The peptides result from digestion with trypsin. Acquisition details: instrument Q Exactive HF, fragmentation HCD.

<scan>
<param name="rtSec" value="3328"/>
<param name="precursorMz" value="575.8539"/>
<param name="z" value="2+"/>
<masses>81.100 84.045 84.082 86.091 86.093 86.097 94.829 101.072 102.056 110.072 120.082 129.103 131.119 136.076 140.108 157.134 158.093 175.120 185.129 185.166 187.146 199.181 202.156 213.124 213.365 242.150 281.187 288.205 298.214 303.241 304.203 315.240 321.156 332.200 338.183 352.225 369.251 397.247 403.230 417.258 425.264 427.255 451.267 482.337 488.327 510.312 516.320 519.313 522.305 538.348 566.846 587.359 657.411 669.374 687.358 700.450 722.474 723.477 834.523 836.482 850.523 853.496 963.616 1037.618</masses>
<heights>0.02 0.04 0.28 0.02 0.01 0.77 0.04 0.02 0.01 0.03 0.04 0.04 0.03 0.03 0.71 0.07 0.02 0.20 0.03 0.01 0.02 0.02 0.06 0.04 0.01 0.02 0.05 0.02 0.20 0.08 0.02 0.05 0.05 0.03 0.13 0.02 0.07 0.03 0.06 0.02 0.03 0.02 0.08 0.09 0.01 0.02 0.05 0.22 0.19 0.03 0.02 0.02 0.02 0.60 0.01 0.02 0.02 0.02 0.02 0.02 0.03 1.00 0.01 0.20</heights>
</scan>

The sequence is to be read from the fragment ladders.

The neutral mass is 1149.693 Da for the 2+ precursor at m/z 575.8539.

The y ladder begins at 19.018 (water plus a proton) and is read from the C-terminus:
y1 175.120: +156.102 = R
y2 338.183: +163.063 = Y
y3 451.267: +113.084 = L/I
y4 522.305: +71.038 = A
y5 669.374: +147.069 = F
y(n) 853.496: +184.122 = maybe A + L/I; order not shown
y(n) 1037.618: +184.122 = maybe A + L/I; order not shown
Step from the final y ion to the whole peptide (MH+): 113.08 = L/I

Here is the b series, read from the N-terminus and starting from a proton (1.007):
b(n) 298.214: +297.207 = a gap that this step does not resolve
b(n) 482.337: +184.123 = maybe A + L/I; order not shown

From these steps alone: L<184.122><184.123>FALYR. Each L may be isoleucine.

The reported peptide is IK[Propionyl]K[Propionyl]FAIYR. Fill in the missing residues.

184.122 = K[Propionyl] (calculated 184.121)
184.123 = K[Propionyl] (calculated 184.121)
Total: 1149.691 Da calculated, 1149.693 Da from the precursor.

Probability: 90%
Matched peaks: 175.120 = y1 +R | 338.183 = y2 +Y | 451.267 = y3 +I | 522.305 = y4 +A | 669.374 = y5 +F | 853.496 = y6 +K[Propionyl] | 427.255 = y6²⁺ | 1037.618 = y7 +K[Propionyl] | 519.313 = y7²⁺ | 298.214 = b2 +IK[Propionyl] | 482.337 = b3 +K[Propionyl] | 158.093 = y1-NH3 | 321.156 = y2-NH3 | 281.187 = b2-NH3 | 566.846 = parent-H2O²⁺ | 157.134 = int AI-CO | 185.129 = int AI | 304.203 = int K[Propionyl]F-CO | 332.200 = int K[Propionyl]F | 369.251 = int K[Propionyl]K[Propionyl] | 516.320 = int K[Propionyl]K[Propionyl]F | 587.359 = int K[Propionyl]K[Propionyl]FA | 86.097 = L/I immonium | 120.082 = F immonium | 136.076 = Y immonium